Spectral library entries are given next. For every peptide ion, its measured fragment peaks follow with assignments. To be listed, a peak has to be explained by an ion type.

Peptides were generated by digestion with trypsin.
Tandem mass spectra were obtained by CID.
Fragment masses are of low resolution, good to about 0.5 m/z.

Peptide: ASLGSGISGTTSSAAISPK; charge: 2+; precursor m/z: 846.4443
  331.20, 20 y_3
  455.22, 4 b_6-H2O
  497.36, 4 y_5-H2O
  515.41, 6 y_5
  558.41, 5 a_7
  568.32, 17 b_7-H2O or y_6-H2O
  586.36, 14 b_7 or y_6
  655.52, 11 y_7-H2O or b_8-H2O
  673.48, 14 y_7 or b_8
  710.98, 11 y_16++
  712.47, 12 b_9-H2O
  730.45, 9 b_9
  760.54, 13 y_8
  767.41, 14 y_17++
  861.58, 12 y_9
  914.46, 4 b_11-H2O
  932.53, 3 b_11
  962.58, 12 y_10
  1019.61, 55 y_11
  1020.69, 10 y_11 isotope
  1088.63, 13 b_13-H2O or y_12-H2O
  1106.62, 100 y_12
  1107.66, 19 y_12 isotope
  1219.71, 8 y_13
  1230.66, 4 b_15-H2O
  1248.78, 3 b_15
  1258.84, 4 y_14-H2O
  1276.79, 13 y_14
  1277.85, 3 y_14 isotope
  1343.73, 15 b_16-H2O
  1361.76, 23 b_16
  1362.78, 7 b_16 isotope
  1430.88, 5 b_17-H2O
  1448.86, 5 b_17
Confidence: very high

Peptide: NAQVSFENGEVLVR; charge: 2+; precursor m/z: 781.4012
  274.17, 5 y_2
  314.13, 21 b_3
  387.24, 21 y_3
  413.24, 18 b_4
  483.32, 6 b_5-NH3
  486.47, 16 y_4
  566.39, 6 y_10-H2O++
  615.48, 5 y_5
  629.40, 19 b_6-H2O
  647.33, 9 b_6
  672.46, 25 y_6
  680.10, 21 y_12-H2O++
  688.94, 36 y_12++
  715.50, 8 y_13-H2O++
  724.63, 7 y_13++
  890.51, 8 b_8
  891.49, 5 b_8 isotope
  915.66, 45 y_8
  916.53, 10 y_8 isotope
  1062.61, 41 y_9
  1063.63, 5 y_9 isotope
  1076.60, 10 b_10
  1131.57, 7 y_10-H2O
  1132.66, 10 y_10-NH3
  1133.62, 8 y_10-NH3 isotope
  1149.69, 100 y_10
  1150.64, 42 y_10 isotope
  1158.64, 7 b_11-NH3
  1175.60, 19 b_11
  1176.64, 7 b_11 isotope
  1231.73, 5 y_11-NH3
  1248.71, 50 y_11
  1249.82, 14 y_11 isotope
  1288.68, 9 b_12
  1370.76, 6 b_13-NH3
  1387.77, 15 b_13
  1388.76, 10 b_13 isotope
Confidence: very high

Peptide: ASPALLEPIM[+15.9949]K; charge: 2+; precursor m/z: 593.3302
  327.27, 3 b_4
  440.25, 13 b_5
  504.34, 29 y_4
  505.35, 2 y_4 isotope
  514.38, 100 y_9++
  535.38, 4 b_6-H2O
  553.41, 17 b_6
  584.46, 20 parent-H2O++
  615.31, 4 y_5-H2O
  633.36, 23 y_5
  664.39, 4 b_7-H2O
  682.40, 28 b_7
  683.33, 2 b_7 isotope
  746.44, 28 y_6
  747.46, 3 y_6 isotope
  779.52, 4 b_8
  841.54, 2 y_7-H2O
  842.59, 3 y_7-NH3
  859.56, 8 y_7
  860.52, 2 y_7 isotope
  1039.53, 7 b_10
Confidence: very high

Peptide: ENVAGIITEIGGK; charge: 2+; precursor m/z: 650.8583
  261.09, 7 y_3
  325.06, 12 b_3-H2O
  343.11, 8 b_3
  374.19, 5 y_4
  396.25, 6 b_4-H2O
  414.23, 4 b_4
  453.12, 21 b_5-H2O
  503.26, 10 y_5
  529.27, 3 y_11++
  584.29, 17 b_6
  604.30, 37 y_6
  679.33, 9 b_7-H2O
  697.50, 6 b_7
  717.41, 100 y_7
  718.33, 4 y_7 isotope
  830.50, 14 y_8
  887.53, 56 y_9
  958.53, 47 y_10
  1022.61, 4 b_10-H2O
  1057.70, 8 y_11
  1097.54, 3 b_11
Confidence: very high

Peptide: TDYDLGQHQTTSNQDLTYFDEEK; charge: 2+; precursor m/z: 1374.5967
  520.27, 10 y_4
  667.41, 18 y_5
  668.29, 8 y_5 isotope
  830.41, 35 y_6
  930.49, 13 b_8
  931.54, 33 y_7
  932.52, 13 y_7 isotope
  1044.54, 32 y_8
  1045.64, 26 y_8 isotope
  1058.55, 26 b_9
  1059.66, 12 b_9 isotope
  1127.84, 81 y_19++
  1159.69, 19 y_9 or b_10
  1242.57, 10 b_11-H2O
  1260.66, 15 b_11
  1266.91, 100 y_21++
  1301.80, 8 b_22++
  1329.62, 12 b_12-H2O
  1488.78, 17 y_12
  1589.90, 19 y_13 or b_14
  1686.73, 10 b_15-H2O
  1690.91, 16 y_14
  1704.74, 30 b_15
  1705.76, 23 b_15 isotope
  1801.84, 11 y_15-NH3
  1802.76, 12 y_15-NH3 isotope
  1817.81, 18 b_16
  1818.94, 37 y_15
  1819.82, 17 y_15 isotope
  1955.87, 13 y_16
  1956.78, 14 y_16 isotope
Confidence: very high